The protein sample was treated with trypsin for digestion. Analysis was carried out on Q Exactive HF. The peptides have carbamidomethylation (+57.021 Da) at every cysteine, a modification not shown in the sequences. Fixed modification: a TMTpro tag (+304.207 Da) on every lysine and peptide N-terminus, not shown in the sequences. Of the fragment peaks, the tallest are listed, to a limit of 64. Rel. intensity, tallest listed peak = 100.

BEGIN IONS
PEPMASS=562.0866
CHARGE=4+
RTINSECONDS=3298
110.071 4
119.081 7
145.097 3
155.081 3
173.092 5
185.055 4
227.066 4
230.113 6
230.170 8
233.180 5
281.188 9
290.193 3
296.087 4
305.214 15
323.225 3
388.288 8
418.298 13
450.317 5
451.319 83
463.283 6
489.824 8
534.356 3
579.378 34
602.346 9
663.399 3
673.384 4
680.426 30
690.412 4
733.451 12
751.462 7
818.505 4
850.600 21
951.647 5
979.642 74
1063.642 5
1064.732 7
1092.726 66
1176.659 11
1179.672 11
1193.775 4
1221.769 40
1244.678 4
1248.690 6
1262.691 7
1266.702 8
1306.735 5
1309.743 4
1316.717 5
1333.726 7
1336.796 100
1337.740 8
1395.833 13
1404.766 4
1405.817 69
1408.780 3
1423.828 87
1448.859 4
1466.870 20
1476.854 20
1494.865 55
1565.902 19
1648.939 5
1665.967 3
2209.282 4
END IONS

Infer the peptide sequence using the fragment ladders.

A precursor at m/z 562.0866 with charge 4+ means a neutral mass of 2244.317 Da.

From a start of water plus a proton (19.018), the y ions read from the C-terminal end:
y1 451.319: +432.301 = K(+304.21)
y2 579.378: +128.059 = Q
y3 680.426: +101.048 = T
y4 751.462: +71.036 = A
Between the last y ion and the whole peptide (MH+): 1493.86 = an unassigned stretch

b series, reading in from the N-terminus, initial value a proton (1.007):
b1 418.298: +417.291 = L/I with the terminal +304.21
b2 850.600: +432.302 = K(+304.21)
b3 979.642: +129.042 = E
b4 1092.726: +113.084 = L/I
b5 1221.769: +129.043 = E
b6 1336.796: +115.027 = D
b7 1423.828: +87.032 = S
b8 1494.865: +71.037 = A
b9 1565.902: +71.037 = A
The last b ion falls 661.41 short of MH+ minus water, which corresponds to an unassigned stretch

Result: LKELEDSAATQK, 2244.315 Da (calculated). The mass differences alone cannot distinguish L from I.

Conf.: 0.99
Peaks accounted for:
mz,ion
1336.796,b6
1423.828,b7
451.319,y1
979.642,b3
1405.817,b7-H2O
1092.726,b4
1494.865,b8
1221.769,b5
579.378,y2
680.426,y3
850.600,b2
1476.854,b8-H2O
1466.870,a8
1565.902,b9
305.214,whole tag
1395.833,a7
418.298,b1
733.451,y4-H2O
751.462,y4
1064.732,a4
230.113,TQ internal
951.647,a3
173.092,AT internal
1648.939,b10-H2O
1193.775,a5
663.399,y3-NH3
155.081,AT-H2O internal
145.097,AT-CO internal
290.193,y2^2